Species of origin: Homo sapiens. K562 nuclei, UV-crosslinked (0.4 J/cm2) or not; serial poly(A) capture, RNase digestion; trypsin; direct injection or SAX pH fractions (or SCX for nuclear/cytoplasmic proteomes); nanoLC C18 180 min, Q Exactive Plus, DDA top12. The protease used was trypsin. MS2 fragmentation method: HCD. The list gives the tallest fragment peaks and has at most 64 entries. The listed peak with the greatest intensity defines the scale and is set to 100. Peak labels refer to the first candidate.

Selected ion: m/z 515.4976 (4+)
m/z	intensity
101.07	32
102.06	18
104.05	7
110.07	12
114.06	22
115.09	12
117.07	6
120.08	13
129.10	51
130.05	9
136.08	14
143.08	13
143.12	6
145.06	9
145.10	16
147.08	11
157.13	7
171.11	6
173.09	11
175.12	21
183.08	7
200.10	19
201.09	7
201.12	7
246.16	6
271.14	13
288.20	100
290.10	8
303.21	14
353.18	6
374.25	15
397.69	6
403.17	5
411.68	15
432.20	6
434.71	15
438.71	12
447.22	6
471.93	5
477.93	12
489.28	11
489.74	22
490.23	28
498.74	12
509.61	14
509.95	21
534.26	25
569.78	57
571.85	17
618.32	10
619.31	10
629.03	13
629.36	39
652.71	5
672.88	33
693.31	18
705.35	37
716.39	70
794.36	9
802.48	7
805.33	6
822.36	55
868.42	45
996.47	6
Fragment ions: y10 2+ = 569.78; b7 = 822.36; y7 = 868.42; y6 = 705.35; Imm-Q = 101.07; y8-NH3 2+ = 490.23; y9 2+ = 534.26; y8-H2O 2+ = 489.74; y1 = 175.12; internal AQ = 200.10; Imm-E = 102.06; b6 = 693.31; b7 2+ = 411.68; y3 = 374.25; y7 2+ = 434.71; Imm-Y = 136.08; internal AAQ = 271.14; Imm-F = 120.08; internal AA = 143.08; internal AA-CO = 115.09; y8 2+ = 498.74; y4 = 489.28; y11 2+ = 619.31; y5 = 618.32; a7 = 794.36; b2 = 145.06; Imm-M = 104.05; y8 = 996.47; a2 = 117.07; y6 2+ = 353.18; y2 = 246.16; internal VA = 171.11; internal VA-CO = 143.12; b7-NH3 = 805.33; b4 = 432.20; b7-NH3 2+ = 403.17
Best candidate: SGMRFNEVAAQYSEDKAR
Est. probability: 99%
Formula: C86H135N27O30S
Calculated monoisotopic mass: 2057.9589 Da
Precursor error: +1.2 ppm
Share of listed intensity explained: 53%
Bonds covered: 14 of 17
Protein: Peptidyl-prolyl cis-trans isomerase NIMA-interacting 4 (PIN4, Q9Y237)
Organism: Homo sapiens
Order taken from the database: S1-G2, M3-R4, F5-N6